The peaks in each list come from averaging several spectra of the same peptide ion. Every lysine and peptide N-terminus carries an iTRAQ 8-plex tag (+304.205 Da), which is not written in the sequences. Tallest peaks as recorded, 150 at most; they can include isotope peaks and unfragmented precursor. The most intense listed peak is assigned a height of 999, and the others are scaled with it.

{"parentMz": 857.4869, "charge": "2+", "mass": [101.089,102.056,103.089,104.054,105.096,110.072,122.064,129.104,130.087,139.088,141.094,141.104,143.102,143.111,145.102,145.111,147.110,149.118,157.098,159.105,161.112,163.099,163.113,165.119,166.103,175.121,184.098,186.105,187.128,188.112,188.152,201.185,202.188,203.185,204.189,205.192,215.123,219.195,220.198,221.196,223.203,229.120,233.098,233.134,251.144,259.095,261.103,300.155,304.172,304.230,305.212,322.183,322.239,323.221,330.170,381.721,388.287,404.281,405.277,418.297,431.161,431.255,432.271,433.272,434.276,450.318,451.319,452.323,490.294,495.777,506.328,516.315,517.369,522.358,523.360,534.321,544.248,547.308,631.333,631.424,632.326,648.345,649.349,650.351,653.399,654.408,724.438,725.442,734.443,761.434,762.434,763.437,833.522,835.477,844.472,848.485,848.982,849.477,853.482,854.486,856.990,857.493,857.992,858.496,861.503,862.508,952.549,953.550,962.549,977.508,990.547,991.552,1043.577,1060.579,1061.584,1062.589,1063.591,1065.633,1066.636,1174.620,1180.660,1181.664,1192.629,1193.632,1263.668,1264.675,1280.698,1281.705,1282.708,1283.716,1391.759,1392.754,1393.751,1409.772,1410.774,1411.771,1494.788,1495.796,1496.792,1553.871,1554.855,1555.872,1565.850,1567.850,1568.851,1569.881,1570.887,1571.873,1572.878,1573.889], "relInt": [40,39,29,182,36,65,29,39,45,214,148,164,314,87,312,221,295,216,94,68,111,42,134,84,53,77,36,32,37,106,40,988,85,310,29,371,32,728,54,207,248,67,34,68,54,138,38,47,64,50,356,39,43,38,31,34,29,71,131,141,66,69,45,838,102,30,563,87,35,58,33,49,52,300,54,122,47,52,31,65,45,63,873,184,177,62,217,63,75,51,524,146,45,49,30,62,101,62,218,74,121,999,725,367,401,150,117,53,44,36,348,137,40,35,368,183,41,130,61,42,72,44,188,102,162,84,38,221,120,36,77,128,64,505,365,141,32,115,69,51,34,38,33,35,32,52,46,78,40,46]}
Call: QTDLVEAMAK 99%
Chemical formula: C60[13C]14H128N18[15N]2O23S
Protein match: 2-dehydro-3-deoxyphosphooctonate aldolase (kdsA, P0A715)
Residues: 121-130
Protein's organism: Escherichia coli
Fragment matches: 857.493 is prec(2+); 649.349 is b(3); 433.272 is b(1); 857.992 is prec(2+) isotope; 451.319 is y(1); 762.434 is b(4); 861.503 is b(5); 1061.584 is b(7); 858.496 is prec(2+) 2nd isotope; 305.212 is whole tag; 990.547 is b(6); 522.358 is y(2); 1281.705 is y(9); 853.482 is y(5); 724.438 is y(4); 1192.629 is b(8); 650.351 is b(3) isotope; 1062.589 is b(7) isotope; 104.054 is Imm-M; 653.399 is y(3); 1263.668 is b(9); 862.508 is b(5) isotope; 763.437 is b(4) isotope; 991.552 is b(6) isotope; 405.277 is a(1); 1065.633 is y(7); 534.321 is b(2); 1282.708 is y(9) isotope; 952.549 is y(6); 1193.632 is b(8) isotope; 434.276 is b(1) isotope; 848.982 is prec-17(2+); 452.323 is y(1) isotope; 1264.675 is b(9) isotope; 734.443 is a(4); 854.486 is y(5) isotope; 1180.660 is y(8); 229.120 is int DL; 725.442 is y(4) isotope; 848.485 is prec-18(2+); 654.408 is y(3) isotope; 849.477 is prec-17(2+) isotope; 1066.636 is y(7) isotope; 523.360 is y(2) isotope; 953.550 is y(6) isotope; 516.315 is b(2)-18; 835.477 is y(5)-18; 300.155 is int VEA; 632.326 is b(3)-17; 962.549 is a(6); 1181.664 is y(8) isotope; 1174.620 is b(8)-18; 1063.591 is b(7) 2nd isotope; 1043.577 is b(7)-18; 102.056 is Imm-E; 1283.716 is y(9) 2nd isotope; 506.328 is a(2); 631.333 is b(3)-18; 330.170 is int TDL; 844.472 is b(5)-17

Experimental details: Sampled organism(s): Escherichia coli. Acquired with HCD fragmentation.